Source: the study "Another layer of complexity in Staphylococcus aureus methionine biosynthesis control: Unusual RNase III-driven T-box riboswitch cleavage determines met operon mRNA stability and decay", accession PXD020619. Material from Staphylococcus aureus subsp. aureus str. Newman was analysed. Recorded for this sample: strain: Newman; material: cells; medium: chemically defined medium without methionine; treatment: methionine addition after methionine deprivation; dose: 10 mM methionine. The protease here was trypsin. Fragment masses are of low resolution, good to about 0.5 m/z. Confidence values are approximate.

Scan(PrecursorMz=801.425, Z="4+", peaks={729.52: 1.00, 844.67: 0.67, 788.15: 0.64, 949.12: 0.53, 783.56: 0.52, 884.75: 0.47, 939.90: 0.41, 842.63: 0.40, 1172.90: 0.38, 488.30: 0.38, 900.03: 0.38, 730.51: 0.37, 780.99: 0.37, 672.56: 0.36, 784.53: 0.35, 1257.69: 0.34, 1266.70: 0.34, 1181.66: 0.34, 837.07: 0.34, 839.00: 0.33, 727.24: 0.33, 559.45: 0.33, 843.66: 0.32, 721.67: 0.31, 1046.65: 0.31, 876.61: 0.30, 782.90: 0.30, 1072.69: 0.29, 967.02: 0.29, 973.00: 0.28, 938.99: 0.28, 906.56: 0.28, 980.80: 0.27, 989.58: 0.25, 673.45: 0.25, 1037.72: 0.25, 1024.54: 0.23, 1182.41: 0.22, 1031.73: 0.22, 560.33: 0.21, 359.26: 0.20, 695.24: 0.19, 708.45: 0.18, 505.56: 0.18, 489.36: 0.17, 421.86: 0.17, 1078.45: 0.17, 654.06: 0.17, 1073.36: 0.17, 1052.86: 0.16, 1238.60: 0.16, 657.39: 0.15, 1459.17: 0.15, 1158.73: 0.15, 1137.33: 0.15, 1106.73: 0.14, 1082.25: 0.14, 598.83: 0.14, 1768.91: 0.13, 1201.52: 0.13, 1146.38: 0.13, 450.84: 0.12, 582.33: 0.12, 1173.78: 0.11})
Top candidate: YDATWADLPTKFEAGTPLIAQAIGLAEAIR, probability 0.90
PTMs: none
Formula: C147H228N36O44
Theoretical neutral mass: 3201.6710 Da
Share of listed intensity explained: 26%
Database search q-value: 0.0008
Neutral mass: 3201.671 Da
Peak labels: {"729.52": "y(7)", "884.75": "b(16)^2", "842.63": "y(8)", "488.30": "y(4)", "730.51": "y(7) iso1", "672.56": "y(6)", "559.45": "y(5)", "1072.69": "b(20)-H2O^2", "980.80": "b(18)-H2O^2", "989.58": "b(18)^2", "359.26": "y(3)", "708.45": "b(6)", "421.86": "y(8)^2"}